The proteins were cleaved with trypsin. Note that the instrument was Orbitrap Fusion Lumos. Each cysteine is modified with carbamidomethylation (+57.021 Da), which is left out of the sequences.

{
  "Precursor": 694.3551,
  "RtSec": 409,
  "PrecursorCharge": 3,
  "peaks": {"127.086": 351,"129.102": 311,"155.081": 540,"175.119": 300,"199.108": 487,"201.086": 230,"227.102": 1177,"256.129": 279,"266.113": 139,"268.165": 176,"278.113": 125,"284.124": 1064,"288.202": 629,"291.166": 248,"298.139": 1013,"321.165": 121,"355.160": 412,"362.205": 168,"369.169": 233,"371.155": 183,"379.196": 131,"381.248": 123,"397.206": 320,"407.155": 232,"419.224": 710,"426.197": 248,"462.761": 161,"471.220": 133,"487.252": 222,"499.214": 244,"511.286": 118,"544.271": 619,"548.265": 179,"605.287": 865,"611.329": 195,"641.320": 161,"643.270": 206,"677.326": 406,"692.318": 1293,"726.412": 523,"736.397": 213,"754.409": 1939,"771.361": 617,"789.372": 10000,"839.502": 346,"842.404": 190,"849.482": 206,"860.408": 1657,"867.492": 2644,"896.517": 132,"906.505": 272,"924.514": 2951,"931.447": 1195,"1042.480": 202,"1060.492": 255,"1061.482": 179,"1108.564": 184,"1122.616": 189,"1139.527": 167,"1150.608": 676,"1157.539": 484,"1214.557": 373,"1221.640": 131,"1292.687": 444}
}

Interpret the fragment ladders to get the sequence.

Precursor m/z = 694.3551, charge = 3+, neutral mass = 2080.043 Da.

Start at 19.018 (water plus a proton) and follow the y series from the C-terminus:
y? 291.166: +272.148 = a gap of unknown composition
y? 362.205: +71.039 = A
y? 419.224: +57.019 = G
y? 548.265: +129.041 = E
y? 605.287: +57.022 = G
y? 692.318: +87.031 = S
y? 789.372: +97.054 = P
y? 860.408: +71.036 = A
y? 931.447: +71.039 = A
y? 1060.492: +129.045 = E
y? 1157.539: +97.047 = P
y? 1214.557: +57.018 = G
From the last y ion to the whole peptide (MH+): 866.49 = a gap of unknown composition

b ions read from the N-terminal end; the starting point is a proton (1.007):
b? 487.252: +486.245 = a gap of unknown composition
b? 544.271: +57.019 = G
b? 641.320: +97.049 = P
b? 754.409: +113.089 = L/I
b? 867.492: +113.083 = L/I
b? 924.514: +57.022 = G
b? 1150.608: +226.094 = a gap that could be E + P
b? 1221.640: +71.032 = A
b? 1292.687: +71.047 = A

So far the sequence reads {486.245}GPLLGPEAAPSGEGA{272.148}, with masses in place of the unread parts. L = Leu or Ile.

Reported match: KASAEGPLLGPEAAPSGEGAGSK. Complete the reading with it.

The gap of 486.245 is KASAE, calculated 486.244.
The gap of 272.148 is GSK, calculated 272.148.
Peptide mass: 2080.044 Da (calculated).

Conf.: 99%
Fragment annotation: 127.086 -> internal-GP-CO, 129.102 -> y1-H2O, 155.081 -> internal-GP, 199.108 -> internal-PE-CO, 201.086 -> internal-AE, 227.102 -> internal-PE, 256.129 -> internal-APS, 266.113 -> internal-EGP-H2O, 268.165 -> internal-GPL, 284.124 -> internal-EGP, 291.166 -> y3, 298.139 -> internal-PEA, 321.165 -> b7 2+, 355.160 -> internal-AEGP, 362.205 -> y4, 371.155 -> internal-PSGE, 381.248 -> internal-GPLL, 397.206 -> internal-EGPL, 419.224 -> y5, 462.761 -> b10 2+, 487.252 -> b5, 499.214 -> internal-PSGEGA, 511.286 -> b11 2+, 544.271 -> b6, 548.265 -> y6, 605.287 -> y7, 611.329 -> b13 2+, 641.320 -> b7, 692.318 -> y8, 726.412 -> a8, 736.397 -> b8-H2O, 754.409 -> b8, 771.361 -> y9-H2O, 789.372 -> y9, 839.502 -> a9, 842.404 -> y10-H2O, 849.482 -> b9-H2O, 860.408 -> y10, 867.492 -> b9, 896.517 -> a10, 906.505 -> b10-H2O, 924.514 -> b10, 931.447 -> y11, 1042.480 -> y12-H2O, 1060.492 -> y12, 1122.616 -> a12, 1139.527 -> y13-H2O, 1150.608 -> b12, 1157.539 -> y13, 1214.557 -> y14, 1221.640 -> b13, 1292.687 -> b14